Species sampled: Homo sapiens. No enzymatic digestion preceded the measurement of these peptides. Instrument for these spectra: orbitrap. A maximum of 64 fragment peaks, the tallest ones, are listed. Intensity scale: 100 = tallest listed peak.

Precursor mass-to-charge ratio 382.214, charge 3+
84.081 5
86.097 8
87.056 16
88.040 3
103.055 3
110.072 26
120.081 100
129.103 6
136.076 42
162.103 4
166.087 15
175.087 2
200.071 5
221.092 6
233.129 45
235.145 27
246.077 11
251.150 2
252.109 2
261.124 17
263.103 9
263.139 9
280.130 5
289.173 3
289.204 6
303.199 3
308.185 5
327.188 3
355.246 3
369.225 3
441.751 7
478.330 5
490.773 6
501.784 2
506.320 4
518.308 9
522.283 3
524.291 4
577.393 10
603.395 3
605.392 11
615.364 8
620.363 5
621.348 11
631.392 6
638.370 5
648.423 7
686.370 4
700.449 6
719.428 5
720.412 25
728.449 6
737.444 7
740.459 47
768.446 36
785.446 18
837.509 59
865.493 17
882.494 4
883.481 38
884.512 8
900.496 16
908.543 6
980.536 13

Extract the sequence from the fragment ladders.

The precursor, m/z 382.214 with charge state 3+, has neutral mass 1143.620 Da.

y ladder, read from the C-terminal end, beginning with water plus a proton (19.018):
y1 166.087: +147.069 = F
y2 280.130: +114.043 = N
y(n) 686.370: +406.240 = a stretch of undetermined residues
y(n) 785.446: +99.076 = V
y(n) 884.512: +99.066 = V
Step from the final y ion to the whole peptide (MH+): 260.12 = maybe L/I + M(+15.99), or P + Y; order not shown

b ladder (N-terminus first), start = proton (1.007):
b2 261.124: +260.117 = maybe L/I + M(+15.99), or P + Y; order not shown
b(n) 615.364: +354.240 = a stretch of undetermined residues
b(n) 728.449: +113.085 = L/I
(MH+ - H2O) less the final b ion: 398.17 = a stretch of undetermined residues

Between the cleavages of b 615.364 and y 686.370, by the precursor mass: 156.10 = R
Between the cleavages of b 728.449 and y 280.130, by the precursor mass: 137.06 = H

Together the steps give <gap 260.117>VVRLHNF, with each open stretch written as its mass. Any L could be I.

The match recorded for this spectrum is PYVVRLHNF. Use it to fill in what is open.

- PY: calculated 260.116, observed 260.117
Whole peptide: calculated 1143.619 Da, measured 1143.620.

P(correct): 99%
Fragment ions: y1+ = 166.087, y2+ = 280.130, y5+ = 686.370, y6+ = 785.446, y7+ = 884.512, y8++ = 524.291, b2+ = 261.124, b5+ = 615.364, b5++ = 308.185, b6+ = 728.449, y2-NH3+ = 263.103, a2+ = 233.129, a6+ = 700.449, internal-YV-CO = 235.145, internal-LH = 251.150, internal-HN = 252.109, internal-YV = 263.139, internal-VVR = 355.246, internal-VRLH = 506.320, internal-YVVR = 518.308, immonium L/I = 86.097, immonium N = 87.056, immonium H = 110.072, immonium F = 120.081, immonium Y = 136.076